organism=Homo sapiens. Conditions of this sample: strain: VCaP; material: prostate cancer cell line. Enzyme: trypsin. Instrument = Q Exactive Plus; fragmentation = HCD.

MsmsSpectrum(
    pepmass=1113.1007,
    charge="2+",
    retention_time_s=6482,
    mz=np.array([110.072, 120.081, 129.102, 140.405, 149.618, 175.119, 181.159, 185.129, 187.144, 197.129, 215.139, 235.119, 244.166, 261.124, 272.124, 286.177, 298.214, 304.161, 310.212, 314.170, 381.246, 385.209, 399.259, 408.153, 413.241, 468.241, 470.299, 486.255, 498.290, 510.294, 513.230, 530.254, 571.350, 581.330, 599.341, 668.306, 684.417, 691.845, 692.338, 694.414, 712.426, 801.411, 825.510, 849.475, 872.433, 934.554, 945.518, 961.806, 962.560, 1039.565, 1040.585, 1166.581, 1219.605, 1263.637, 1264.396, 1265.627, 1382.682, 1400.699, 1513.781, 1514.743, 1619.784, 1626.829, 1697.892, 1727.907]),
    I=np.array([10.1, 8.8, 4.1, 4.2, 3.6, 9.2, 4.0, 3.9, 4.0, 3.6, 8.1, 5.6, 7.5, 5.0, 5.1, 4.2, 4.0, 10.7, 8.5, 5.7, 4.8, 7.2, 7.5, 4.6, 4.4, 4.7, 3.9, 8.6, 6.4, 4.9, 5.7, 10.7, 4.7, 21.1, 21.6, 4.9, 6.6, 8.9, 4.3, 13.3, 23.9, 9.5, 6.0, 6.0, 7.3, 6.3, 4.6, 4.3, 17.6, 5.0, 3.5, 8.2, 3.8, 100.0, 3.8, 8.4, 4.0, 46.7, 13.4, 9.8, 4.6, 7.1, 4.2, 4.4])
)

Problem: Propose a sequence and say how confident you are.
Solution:
#1 ITLAEALLHPFFAGLTPEER [high]

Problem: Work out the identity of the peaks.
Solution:
  110.072 immonium H
  120.081 immonium F
  175.119 y1
  185.129 internal LA
  187.144 a2
  197.129 b2-H2O
  215.139 b2
  235.119 internal HP
  272.124 internal AEA
  286.177 internal TLA
  298.214 internal ALL
  304.161 y2
  310.212 b3-H2O
  314.170 internal LAE
  381.246 b4-H2O
  385.209 internal LAEA
  399.259 b4
  510.294 b5-H2O
  513.230 y4-NH3
  530.254 y4
  581.330 b6-H2O
  599.341 b6
  691.845 y12-H2O^2
  692.338 y12-NH3^2
  694.414 b7-H2O
  712.426 b7
  801.411 y7
  825.510 b8
  962.560 b9
  1166.581 y10
  1263.637 y11
  1382.682 y12-H2O
  1400.699 y12
  1513.781 y13
  1697.892 y15

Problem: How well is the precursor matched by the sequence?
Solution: Error -1.1 ppm vs. calculated m/z 1113.1019.